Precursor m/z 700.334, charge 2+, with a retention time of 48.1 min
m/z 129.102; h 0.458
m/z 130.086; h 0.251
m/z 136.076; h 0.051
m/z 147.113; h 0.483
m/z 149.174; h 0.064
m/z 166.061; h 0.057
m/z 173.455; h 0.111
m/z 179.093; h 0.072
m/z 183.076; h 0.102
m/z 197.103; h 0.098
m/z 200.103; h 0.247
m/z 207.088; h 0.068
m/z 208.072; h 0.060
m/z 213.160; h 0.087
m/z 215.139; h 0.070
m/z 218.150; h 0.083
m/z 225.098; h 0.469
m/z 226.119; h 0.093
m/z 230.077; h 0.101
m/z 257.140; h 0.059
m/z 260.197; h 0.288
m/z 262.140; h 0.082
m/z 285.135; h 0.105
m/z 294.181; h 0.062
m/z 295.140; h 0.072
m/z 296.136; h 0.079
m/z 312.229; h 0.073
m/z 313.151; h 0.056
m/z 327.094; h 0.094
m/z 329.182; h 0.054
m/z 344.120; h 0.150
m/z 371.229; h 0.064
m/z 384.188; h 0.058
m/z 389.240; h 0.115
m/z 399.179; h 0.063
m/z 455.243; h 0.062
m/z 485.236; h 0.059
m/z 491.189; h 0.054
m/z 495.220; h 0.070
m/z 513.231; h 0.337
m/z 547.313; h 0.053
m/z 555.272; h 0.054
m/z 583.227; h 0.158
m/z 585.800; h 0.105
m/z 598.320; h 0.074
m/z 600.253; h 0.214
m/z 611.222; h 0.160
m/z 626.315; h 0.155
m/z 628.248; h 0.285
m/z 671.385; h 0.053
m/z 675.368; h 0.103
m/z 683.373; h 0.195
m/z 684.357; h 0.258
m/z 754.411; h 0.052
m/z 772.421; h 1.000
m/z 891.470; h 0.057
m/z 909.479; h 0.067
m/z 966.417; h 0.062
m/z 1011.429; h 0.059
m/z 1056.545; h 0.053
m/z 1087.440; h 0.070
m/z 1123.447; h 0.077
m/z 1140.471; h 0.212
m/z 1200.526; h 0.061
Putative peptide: DNNFHPGASAEIK
Confidence: confident
Modifications: none | Share of listed intensity explained: 62% | Bond coverage: 9 of 12 | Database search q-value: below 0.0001 | From protein: Phenylalanine--tRNA ligase beta subunit (pheT, A0A323TWX5) | Protein positions: 642-654 | Protein's organism: Fusobacterium nucleatum | Observed mass: 1398.653 Da
Matched peaks:
m/z 129.102; h 0.458; ann y1-18
m/z 130.086; h 0.251; ann y1-17
m/z 136.076; h 0.051; ann ?
m/z 147.113; h 0.483; ann y1
m/z 149.174; h 0.064; ann ?
m/z 166.061; h 0.057; ann ?
m/z 173.455; h 0.111; ann ?
m/z 179.093; h 0.072; ann ?
m/z 183.076; h 0.102; ann ?
m/z 197.103; h 0.098; ann ?
m/z 200.103; h 0.247; ann ?
m/z 207.088; h 0.068; ann ?
m/z 208.072; h 0.060; ann ?
m/z 213.160; h 0.087; ann ?
m/z 215.139; h 0.070; ann ?
m/z 218.150; h 0.083; ann ?
m/z 225.098; h 0.469; ann ?
m/z 226.119; h 0.093; ann internal PGA
m/z 230.077; h 0.101; ann b2
m/z 257.140; h 0.059; ann internal FH-28
m/z 260.197; h 0.288; ann y2
m/z 262.140; h 0.082; ann ?
m/z 285.135; h 0.105; ann internal FH
m/z 294.181; h 0.062; ann ?
m/z 295.140; h 0.072; ann ?
m/z 296.136; h 0.079; ann ?
m/z 312.229; h 0.073; ann ?
m/z 313.151; h 0.056; ann internal PGAS
m/z 327.094; h 0.094; ann b3-17
m/z 329.182; h 0.054; ann y7-18^2+
m/z 344.120; h 0.150; ann b3
m/z 371.229; h 0.064; ann y3-18
m/z 384.188; h 0.058; ann internal PGASA
m/z 389.240; h 0.115; ann y3
m/z 399.179; h 0.063; ann internal NFH
m/z 455.243; h 0.062; ann y9^2+
m/z 485.236; h 0.059; ann ?
m/z 491.189; h 0.054; ann b4
m/z 495.220; h 0.070; ann ?
m/z 513.231; h 0.337; ann internal PGASAE
m/z 547.313; h 0.053; ann y5
m/z 555.272; h 0.054; ann ?
m/z 583.227; h 0.158; ann ?
m/z 585.800; h 0.105; ann y11^2+
m/z 598.320; h 0.074; ann ?
m/z 600.253; h 0.214; ann a5
m/z 611.222; h 0.160; ann b5-17
m/z 626.315; h 0.155; ann ?
m/z 628.248; h 0.285; ann b5
m/z 671.385; h 0.053; ann ?
m/z 675.368; h 0.103; ann y7
m/z 683.373; h 0.195; ann ?
m/z 684.357; h 0.258; ann ?
m/z 754.411; h 0.052; ann y8-18
m/z 772.421; h 1.000; ann y8
m/z 891.470; h 0.057; ann y9-18
m/z 909.479; h 0.067; ann y9
m/z 966.417; h 0.062; ann ?
m/z 1011.429; h 0.059; ann b10
m/z 1056.545; h 0.053; ann y10
m/z 1087.440; h 0.070; ann ?
m/z 1123.447; h 0.077; ann b11-17
m/z 1140.471; h 0.212; ann b11
m/z 1200.526; h 0.061; ann ?

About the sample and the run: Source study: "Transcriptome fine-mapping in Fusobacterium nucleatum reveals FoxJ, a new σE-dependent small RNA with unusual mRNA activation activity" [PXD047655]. Biological source: Fusobacterium nucleatum subsp. nucleatum ATCC 23726. Recorded for this sample: strain: ATCC 23726; material: cells; genome: NZ_CP028109.1. Protease used: trypsin. Spectra were acquired by HCD fragmentation; the instrument was Orbitrap Fusion.